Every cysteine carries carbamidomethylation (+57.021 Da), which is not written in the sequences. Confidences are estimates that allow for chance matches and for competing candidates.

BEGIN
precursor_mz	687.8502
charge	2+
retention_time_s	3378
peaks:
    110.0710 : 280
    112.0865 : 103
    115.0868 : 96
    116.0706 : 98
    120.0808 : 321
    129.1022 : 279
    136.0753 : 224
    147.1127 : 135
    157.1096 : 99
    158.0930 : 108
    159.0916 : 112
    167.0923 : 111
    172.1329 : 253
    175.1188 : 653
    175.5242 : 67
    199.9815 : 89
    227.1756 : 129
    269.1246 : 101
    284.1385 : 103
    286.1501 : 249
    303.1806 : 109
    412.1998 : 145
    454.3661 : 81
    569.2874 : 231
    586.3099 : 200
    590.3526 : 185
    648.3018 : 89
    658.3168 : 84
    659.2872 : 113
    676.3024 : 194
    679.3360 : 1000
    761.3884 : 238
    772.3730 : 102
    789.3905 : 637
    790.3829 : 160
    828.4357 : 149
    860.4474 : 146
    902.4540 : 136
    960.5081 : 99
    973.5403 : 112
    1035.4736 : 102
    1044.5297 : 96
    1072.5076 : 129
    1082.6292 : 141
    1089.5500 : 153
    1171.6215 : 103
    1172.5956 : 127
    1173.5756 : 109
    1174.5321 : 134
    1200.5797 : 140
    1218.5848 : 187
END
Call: REENFLPWQR [confident]
PTMs: none
Precursor mass error: +1.3 ppm
Share of listed intensity explained: 58%
Protein match: Glutamyl aminopeptidase (ENPEP, Q07075)
Position in protein: 685-694
Organism: Homo sapiens
Measured neutral mass: 1373.686 Da
Interpreted peaks: 112.0865 (immonium R-NH3), 120.0808 (immonium F), 157.1096 (y(1)-H2O), 158.0930 (y(1)-NH3), 159.0916 (immonium W), 175.1188 (y(1)), 269.1246 (b(2)-NH3), 284.1385 (int PW), 286.1501 (b(2)), 303.1806 (y(2)), 412.1998 (int PWQ), 569.2874 (y(4)-NH3), 586.3099 (y(4)), 659.2872 (b(5)-NH3), 676.3024 (b(5)), 679.3360 (precursor-NH3++), 772.3730 (b(6)-NH3), 789.3905 (b(6)), 960.5081 (y(7)), 1044.5297 (a(8)), 1072.5076 (b(8)), 1089.5500 (y(8)), 1200.5797 (b(9)), 1218.5848 (y(9))

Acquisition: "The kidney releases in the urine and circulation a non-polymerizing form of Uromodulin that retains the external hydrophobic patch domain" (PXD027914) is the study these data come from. Sample organism: Homo sapiens. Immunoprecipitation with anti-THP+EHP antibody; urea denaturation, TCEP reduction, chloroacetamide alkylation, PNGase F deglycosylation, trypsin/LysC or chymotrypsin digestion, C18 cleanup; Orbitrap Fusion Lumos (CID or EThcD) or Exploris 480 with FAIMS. Sample details: material: urine; method: Orbitrap Exploris 480, FAIMS 3 compensation voltages, 180 min gradient. The peptides result from digestion with trypsin. Ions fragmented via HCD.